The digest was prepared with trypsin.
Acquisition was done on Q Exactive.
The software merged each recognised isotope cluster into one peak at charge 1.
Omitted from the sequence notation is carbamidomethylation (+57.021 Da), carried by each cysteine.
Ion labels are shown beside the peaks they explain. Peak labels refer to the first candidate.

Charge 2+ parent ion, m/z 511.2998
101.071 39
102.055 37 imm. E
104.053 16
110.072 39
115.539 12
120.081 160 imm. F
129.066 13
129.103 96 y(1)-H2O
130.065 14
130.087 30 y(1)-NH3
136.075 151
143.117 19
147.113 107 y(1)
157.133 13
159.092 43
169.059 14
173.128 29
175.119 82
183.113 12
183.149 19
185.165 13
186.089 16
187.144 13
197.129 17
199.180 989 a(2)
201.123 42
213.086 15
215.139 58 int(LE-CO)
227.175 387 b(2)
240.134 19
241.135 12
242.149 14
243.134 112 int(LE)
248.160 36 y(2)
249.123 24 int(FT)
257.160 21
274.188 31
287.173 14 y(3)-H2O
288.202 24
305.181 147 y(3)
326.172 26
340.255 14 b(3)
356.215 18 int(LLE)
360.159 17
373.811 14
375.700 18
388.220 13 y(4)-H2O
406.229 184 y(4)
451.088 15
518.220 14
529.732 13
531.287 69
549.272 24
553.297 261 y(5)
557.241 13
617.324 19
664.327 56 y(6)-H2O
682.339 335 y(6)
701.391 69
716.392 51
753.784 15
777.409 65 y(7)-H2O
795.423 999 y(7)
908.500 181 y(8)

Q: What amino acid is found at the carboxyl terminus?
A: Lysine [K].

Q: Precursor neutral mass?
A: Mass (neutral) 1020.585 Da, computed as (m/z − 1.00728) × 2.

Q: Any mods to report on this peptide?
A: No, there is none to report.

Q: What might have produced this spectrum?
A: LLLEFTGTK (high, 99%)

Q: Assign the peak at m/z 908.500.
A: It is y(8) at m/z 908.500: the last 8 residues (LLEFTGTK), charge 1+.

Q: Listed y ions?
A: y1, y2, y3, y4, y5, y6, y7 and y8.

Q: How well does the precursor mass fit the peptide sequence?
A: Taking 511.3001 as the calculated m/z, the error equals -0.5 ppm.